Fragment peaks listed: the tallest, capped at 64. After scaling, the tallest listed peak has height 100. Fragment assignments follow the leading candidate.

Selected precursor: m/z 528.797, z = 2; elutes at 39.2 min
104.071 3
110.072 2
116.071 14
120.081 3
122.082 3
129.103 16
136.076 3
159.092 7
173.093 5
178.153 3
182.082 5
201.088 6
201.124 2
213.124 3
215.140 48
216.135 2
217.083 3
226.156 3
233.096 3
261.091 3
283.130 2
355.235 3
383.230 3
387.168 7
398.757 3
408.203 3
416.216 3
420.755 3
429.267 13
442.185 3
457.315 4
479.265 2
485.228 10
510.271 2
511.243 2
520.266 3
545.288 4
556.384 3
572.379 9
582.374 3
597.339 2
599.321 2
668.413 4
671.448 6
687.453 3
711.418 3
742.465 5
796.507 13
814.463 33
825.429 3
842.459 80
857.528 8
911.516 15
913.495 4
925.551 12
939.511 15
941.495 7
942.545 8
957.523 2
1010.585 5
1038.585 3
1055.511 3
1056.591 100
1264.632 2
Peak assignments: 215.140 = y2, 233.096 = a2, 261.091 = b2, 398.757 = y7^2, 545.288 = b4, 668.413 = y6, 796.507 = y7, 814.463 = a7, 825.429 = b7-NH3, 842.459 = b7, 911.516 = a8, 925.551 = y8, 939.511 = b8, 1056.591 = prec
Candidate peptides:
1. MEKRPSLPV: 99%
Modifications: none
Elemental formula: C46H81N13O13S
Theoretical neutral mass: 1055.5798 Da
Bonds covered: 6 of 8
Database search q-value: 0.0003
Source protein: Uncharacterized protein KIAA0040 (KIAA0040, Q15053)
Location: 91-99
Taxon: Homo sapiens
Observed mass: 1055.579 Da

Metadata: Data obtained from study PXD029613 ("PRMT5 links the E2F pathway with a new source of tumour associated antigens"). organism=Homo sapiens. The sample: strain: HCT116; material: colon cancer cells. No protease was used to prepare these peptides. Acquisition instrument: Orbitrap Fusion Lumos.